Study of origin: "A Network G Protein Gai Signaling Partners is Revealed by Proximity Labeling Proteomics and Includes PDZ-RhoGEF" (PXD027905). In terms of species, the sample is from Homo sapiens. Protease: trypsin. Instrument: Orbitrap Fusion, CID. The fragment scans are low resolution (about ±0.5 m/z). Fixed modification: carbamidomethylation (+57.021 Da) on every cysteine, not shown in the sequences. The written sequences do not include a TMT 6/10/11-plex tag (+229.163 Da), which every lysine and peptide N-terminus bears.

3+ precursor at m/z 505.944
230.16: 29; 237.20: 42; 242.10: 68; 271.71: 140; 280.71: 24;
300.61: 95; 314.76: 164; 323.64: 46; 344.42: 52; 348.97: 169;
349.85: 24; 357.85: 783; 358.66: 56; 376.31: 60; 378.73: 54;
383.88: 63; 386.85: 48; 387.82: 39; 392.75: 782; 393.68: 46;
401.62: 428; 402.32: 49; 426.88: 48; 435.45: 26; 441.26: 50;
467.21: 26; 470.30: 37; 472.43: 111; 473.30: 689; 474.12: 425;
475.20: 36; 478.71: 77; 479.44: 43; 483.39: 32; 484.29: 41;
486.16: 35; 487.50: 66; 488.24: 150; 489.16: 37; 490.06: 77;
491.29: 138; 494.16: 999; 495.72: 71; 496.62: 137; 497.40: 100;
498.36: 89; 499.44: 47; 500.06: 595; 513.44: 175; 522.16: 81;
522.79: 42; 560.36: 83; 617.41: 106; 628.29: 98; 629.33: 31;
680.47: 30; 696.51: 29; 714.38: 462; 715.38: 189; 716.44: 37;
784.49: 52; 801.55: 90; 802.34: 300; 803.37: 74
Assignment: SSSHSSPGSPK, 0.99
Formula: C58[13C]8H108N16[15N]2O22; Calculated monoisotopic mass: 1514.8095 Da; Bond coverage: 7 of 10; Protein match: Zinc finger CCHC domain-containing protein 8 (ZCCHC8, Q6NZY4); Taxon: Homo sapiens; Order not shown by the fragments: S1-S3, P10-K11
Fragment assignments:
b4(2+) 314.76
y5(2+) 357.85
b6(2+) or y6(2+) 401.62
y2 473.30
b8(2+) 478.71
b3 491.29
prec-H2O(3+) 500.06
y8(2+) or b9-H2O(2+) 513.44
b9(2+) 522.16
y3 560.36
y4 617.41
b4 628.29
b4 iso1 629.33
y5 714.38
y6 801.55
b6 802.34
b6 iso1 803.37